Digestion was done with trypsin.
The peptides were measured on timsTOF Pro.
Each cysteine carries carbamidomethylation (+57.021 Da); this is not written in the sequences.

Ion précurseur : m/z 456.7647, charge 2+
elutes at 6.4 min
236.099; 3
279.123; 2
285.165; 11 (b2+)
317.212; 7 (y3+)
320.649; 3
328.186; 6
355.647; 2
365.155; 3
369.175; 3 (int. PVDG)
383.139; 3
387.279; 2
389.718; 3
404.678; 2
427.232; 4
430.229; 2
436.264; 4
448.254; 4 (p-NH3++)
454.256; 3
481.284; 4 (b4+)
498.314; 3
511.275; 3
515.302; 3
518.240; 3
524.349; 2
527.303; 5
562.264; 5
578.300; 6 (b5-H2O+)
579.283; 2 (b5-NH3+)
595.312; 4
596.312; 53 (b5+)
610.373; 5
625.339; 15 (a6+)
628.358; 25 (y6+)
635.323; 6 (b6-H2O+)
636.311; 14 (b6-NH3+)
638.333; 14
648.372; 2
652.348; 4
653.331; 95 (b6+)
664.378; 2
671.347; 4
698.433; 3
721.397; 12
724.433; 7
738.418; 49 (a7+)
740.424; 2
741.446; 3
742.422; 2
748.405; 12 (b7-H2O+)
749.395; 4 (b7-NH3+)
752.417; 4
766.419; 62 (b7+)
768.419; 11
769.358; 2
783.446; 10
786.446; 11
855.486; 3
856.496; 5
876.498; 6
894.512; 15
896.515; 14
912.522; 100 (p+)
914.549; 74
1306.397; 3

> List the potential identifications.
QRPVDGLK - 0.98

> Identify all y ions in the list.
y3 and y6.

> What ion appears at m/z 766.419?
Ion: b7+. m/z: 766.419. Corresponds to the first 7 residues (QRPVDGL), charge 1+.